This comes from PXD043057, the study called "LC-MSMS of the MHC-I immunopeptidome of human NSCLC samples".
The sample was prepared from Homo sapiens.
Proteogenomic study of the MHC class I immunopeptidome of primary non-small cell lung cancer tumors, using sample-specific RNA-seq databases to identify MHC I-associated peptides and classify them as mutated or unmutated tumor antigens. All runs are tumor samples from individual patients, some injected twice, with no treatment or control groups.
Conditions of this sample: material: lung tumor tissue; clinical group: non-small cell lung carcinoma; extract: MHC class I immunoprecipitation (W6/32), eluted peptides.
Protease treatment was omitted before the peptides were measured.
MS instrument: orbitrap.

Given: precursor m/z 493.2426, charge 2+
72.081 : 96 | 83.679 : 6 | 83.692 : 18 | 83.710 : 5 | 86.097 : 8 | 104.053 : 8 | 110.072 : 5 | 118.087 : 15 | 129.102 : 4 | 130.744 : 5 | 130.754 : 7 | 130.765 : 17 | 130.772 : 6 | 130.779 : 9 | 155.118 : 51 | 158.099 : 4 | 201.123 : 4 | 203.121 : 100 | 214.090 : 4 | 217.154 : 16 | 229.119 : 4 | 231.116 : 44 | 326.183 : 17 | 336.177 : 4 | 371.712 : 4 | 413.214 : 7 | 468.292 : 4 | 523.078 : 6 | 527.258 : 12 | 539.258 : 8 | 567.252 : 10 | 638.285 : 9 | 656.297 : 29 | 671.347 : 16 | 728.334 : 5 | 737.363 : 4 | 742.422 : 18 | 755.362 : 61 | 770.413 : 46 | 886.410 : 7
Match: VMVENSHGL
Assignment confidence: 99%
Alternative assignments: none found
Modifications: none
Formula: C41H68N12O14S
Theoretical neutral mass: 984.4699 Da
Bonds covered: 6 of 8
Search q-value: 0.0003
Order taken from the database: H7-L9
Peaks accounted for: imm. V (72.081), imm. L/I (86.097), imm. M (104.053), imm. H (110.072), int(VE-CO) (201.123), a2 (203.121), int(VE) (229.119), b2 (231.116), y3 (326.183), y4 (413.214), y5 (527.258), y6-H2O (638.285), y6 (656.297), y7-H2O (737.363), y7 (755.362), y8 (886.410)